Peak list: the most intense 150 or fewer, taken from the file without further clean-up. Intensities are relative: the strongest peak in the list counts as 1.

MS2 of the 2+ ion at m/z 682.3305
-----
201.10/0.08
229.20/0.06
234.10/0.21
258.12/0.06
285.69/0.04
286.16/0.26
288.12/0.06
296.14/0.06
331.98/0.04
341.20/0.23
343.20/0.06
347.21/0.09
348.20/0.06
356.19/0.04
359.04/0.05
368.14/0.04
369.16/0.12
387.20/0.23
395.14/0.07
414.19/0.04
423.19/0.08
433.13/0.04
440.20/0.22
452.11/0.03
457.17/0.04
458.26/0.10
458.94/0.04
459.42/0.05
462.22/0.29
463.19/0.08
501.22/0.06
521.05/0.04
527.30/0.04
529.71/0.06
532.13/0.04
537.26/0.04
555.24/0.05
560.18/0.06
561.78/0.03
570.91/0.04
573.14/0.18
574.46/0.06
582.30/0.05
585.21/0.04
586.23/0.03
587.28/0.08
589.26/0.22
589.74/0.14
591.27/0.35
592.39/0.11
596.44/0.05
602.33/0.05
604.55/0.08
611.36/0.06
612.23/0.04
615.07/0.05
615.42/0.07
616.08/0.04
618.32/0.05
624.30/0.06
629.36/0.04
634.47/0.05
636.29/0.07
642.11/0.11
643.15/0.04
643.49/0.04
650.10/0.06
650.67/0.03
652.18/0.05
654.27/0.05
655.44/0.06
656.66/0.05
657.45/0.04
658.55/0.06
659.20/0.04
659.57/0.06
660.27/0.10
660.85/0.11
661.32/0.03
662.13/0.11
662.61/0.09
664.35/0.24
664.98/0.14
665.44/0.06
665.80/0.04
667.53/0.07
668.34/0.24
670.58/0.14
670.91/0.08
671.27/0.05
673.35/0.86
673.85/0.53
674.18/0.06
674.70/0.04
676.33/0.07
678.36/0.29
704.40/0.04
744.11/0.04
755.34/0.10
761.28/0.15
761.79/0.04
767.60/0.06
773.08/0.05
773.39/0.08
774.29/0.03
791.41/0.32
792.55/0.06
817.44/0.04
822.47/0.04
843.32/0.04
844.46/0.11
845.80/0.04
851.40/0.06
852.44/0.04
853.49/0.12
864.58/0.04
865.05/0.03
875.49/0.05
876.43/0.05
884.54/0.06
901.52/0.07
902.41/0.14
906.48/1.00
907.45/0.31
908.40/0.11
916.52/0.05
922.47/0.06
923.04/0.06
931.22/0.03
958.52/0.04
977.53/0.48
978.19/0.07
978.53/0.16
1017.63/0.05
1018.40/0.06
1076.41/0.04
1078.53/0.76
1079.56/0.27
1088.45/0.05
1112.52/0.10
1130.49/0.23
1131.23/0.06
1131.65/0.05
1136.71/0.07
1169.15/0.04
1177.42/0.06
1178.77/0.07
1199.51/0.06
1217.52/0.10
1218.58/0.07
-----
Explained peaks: y2 (234.10); a3 (258.12); b3 (286.16); y3 (347.21); b4-H2O (369.16); b4 (387.20); b5-H2O (440.20); b5 (458.26); y4 (462.22); y4 M+1 (463.19); b6-H2O (555.24); b6 (573.14); y11²⁺ (589.26); y5 (591.27); y5 M+1 (592.39); b7-H2O (668.34); parent-H2O²⁺ (673.35); y6 (678.36); b8-H2O (755.34); b8 (773.39); y7 (791.41); y7 M+1 (792.55); b9 (902.41); y8 (906.48); y8 M+1 (907.45); y9 (977.53); y10 (1078.53); y10 M+1 (1079.56); b11-H2O (1112.52); b11 (1130.49); b12-H2O (1199.51); b12 (1217.52); b12 M+1 (1218.58)
Interpretation: GEVTADLSEDLSK [confident, 99%]
Modified residues: none | Precursor error: -3.7 ppm | Explained intensity: 51% | Protein match: 50S ribosomal protein L20 (AB1Y20_010451, A0AB34ISA2) | Organism: Prymnesium parvum

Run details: Material from Prymnesium parvum was analysed. Recorded for this sample: strain: 12B1; material: lyophilized cell pellet; extract: tryptic peptides (urea/SDS lysate). Peptides were produced with trypsin as the protease. Instrument: Orbitrap Fusion, CID. Fragment masses are of low resolution, good to about 0.5 m/z.